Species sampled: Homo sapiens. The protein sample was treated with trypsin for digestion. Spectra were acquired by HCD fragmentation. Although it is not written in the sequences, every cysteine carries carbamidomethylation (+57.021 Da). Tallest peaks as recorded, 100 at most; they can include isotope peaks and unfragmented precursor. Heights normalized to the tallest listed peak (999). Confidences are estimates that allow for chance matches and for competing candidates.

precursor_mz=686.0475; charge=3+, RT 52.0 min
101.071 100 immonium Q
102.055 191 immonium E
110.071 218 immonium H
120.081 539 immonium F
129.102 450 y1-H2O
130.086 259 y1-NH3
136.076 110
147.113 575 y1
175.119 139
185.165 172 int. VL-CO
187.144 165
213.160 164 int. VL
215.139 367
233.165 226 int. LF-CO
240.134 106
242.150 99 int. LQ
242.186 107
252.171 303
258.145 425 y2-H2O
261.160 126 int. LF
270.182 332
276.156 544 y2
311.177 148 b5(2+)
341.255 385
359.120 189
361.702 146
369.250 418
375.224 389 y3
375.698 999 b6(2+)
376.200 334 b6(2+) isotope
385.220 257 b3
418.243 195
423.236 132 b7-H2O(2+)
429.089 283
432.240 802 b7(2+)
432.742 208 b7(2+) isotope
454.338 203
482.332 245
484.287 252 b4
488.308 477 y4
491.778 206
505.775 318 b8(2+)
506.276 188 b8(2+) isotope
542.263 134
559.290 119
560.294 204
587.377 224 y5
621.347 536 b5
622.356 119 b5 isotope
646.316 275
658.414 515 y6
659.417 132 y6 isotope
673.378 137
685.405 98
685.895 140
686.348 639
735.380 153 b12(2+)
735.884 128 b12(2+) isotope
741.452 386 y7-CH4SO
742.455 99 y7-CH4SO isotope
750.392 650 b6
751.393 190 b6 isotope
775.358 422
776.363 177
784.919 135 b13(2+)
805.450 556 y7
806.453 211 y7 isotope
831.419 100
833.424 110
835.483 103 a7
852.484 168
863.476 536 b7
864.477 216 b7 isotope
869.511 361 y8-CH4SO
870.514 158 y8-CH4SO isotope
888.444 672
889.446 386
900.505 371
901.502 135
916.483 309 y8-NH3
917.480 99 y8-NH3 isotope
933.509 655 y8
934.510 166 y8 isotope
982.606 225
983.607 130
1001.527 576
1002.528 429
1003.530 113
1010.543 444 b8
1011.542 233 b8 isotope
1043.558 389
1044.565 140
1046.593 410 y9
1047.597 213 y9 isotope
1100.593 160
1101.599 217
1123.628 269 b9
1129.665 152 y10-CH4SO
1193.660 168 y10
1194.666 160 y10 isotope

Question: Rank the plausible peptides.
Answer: IRDVHELFLQM(+15.99)AVLVEK [0.99]

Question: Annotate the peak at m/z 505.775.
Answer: You are looking at b8(2+) at m/z 505.775, which corresponds to the first 8 residues (IRDVHELF), charge 2+.

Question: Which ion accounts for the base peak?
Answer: The peak at m/z 375.698 is assigned to b6(2+), which represents the first 6 residues (IRDVHE), charge 2+.

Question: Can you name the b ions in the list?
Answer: b3, b4, b5, b6, b7, b8, b9, b12 and b13.